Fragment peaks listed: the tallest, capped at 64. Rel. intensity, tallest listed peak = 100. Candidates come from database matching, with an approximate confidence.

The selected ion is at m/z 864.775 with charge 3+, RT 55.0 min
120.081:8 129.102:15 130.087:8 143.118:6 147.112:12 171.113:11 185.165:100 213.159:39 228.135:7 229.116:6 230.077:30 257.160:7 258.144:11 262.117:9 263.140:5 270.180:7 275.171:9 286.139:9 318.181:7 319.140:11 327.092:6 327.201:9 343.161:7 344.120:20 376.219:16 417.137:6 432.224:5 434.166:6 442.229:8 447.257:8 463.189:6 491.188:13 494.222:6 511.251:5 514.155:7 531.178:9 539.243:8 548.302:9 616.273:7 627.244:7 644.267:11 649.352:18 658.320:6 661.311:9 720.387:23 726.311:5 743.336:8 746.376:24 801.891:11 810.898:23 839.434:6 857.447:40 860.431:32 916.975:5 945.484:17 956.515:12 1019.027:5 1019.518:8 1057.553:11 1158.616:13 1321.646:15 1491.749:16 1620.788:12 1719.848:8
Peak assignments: 120.081 (F immonium), 129.102 (y1-18), 130.087 (y1-17), 143.118 (GI-28 internal), 147.112 (y1), 171.113 (GI internal), 185.165 (a2), 213.159 (b2), 228.135 (IN internal), 229.116 (VE internal), 230.077 (ND internal), 257.160 (y2-18), 258.144 (y2-17), 262.117 (NF internal), 270.180 (GIV internal), 275.171 (y2), 286.139 (VEG internal), 318.181 (FGI internal), 319.140 (NFG internal), 327.201 (b3), 343.161 (IND internal), 344.120 (NDN internal), 376.219 (y3), 432.224 (NFGI internal), 434.166 (DNFG internal), 442.229 (b4), 447.257 (y4), 463.189 (EGLM(+31.99) internal), 491.188 (NDNF internal), 539.243 (b5-17), 548.302 (y5), 649.352 (y6), 720.387 (y7), 743.336 (b7-17), 746.376 (y14^2), 801.891 (y15-18^2), 810.898 (y15^2), 839.434 (y8-18), 857.447 (y8), 860.431 (y16^2), 916.975 (y17^2), 945.484 (y18^2), 956.515 (y9), 1019.027 (y19^2), 1057.553 (y10), 1158.616 (y11), 1321.646 (y12), 1491.749 (y14), 1620.788 (y15), 1719.848 (y16)
ID: VINDNFGIVEGLM(+31.99)TTVHATTATQK, 90%
Share of listed intensity explained: 88%
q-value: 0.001
Order not fixed by the main ion series: V1-I2, G11-L12

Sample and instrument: Protease used: trypsin. For these measurements the instrument was Q Exactive and fragmentation was done by HCD.